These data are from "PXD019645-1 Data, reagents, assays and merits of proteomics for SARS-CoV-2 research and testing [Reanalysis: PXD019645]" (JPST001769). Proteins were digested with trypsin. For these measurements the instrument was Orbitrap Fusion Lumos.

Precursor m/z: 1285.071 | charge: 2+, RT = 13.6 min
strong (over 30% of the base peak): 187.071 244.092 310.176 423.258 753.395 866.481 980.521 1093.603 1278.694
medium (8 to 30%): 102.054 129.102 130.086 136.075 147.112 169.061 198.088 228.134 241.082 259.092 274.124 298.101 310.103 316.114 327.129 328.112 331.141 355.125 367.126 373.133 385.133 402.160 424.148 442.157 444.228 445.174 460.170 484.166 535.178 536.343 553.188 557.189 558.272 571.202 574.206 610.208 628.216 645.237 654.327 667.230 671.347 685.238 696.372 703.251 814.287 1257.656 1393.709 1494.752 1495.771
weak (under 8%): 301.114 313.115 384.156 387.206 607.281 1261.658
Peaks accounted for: 102.054 a1, 129.102 y1-H2O, 130.086 y1-NH3, 136.075 immonium Y, 147.112 y1, 169.061 b2-H2O, 187.071 b2, 228.134 internal IN, 241.082 internal EE-H2O, 244.092 b3, 259.092 internal EE, 274.124 internal C[Carbamidomethyl]L, 298.101 internal GEE-H2O, 301.114 internal GEN, 310.176 y2, 316.114 internal GEE, 331.141 internal LGC[Carbamidomethyl], 355.125 b4-H2O, 373.133 b4, 387.206 internal C[Carbamidomethyl]LL, 402.160 internal TDGQ, 423.258 y3, 444.228 internal LGC[Carbamidomethyl]L, 484.166 b5-H2O, 536.343 y4, 571.202 b6-H2O, 628.216 b7-H2O, 685.238 b8-H2O, 696.372 y5, 703.251 b8, 753.395 y6, 814.287 b9-H2O, 866.481 y7, 980.521 y8, 1093.603 y9, 1261.658 y11-NH3, 1278.694 y11, 1393.709 y12, 1494.752 y13
Peptide: EGGEESGGENETDGQINLGC[Carbamidomethyl]LLYK
Confidence: near certain, 99%
Modifications: carbamidomethylation on C20 | Chemical formula: C105H165N29O44S | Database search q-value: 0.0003 | Observed mass: 2568.127 Da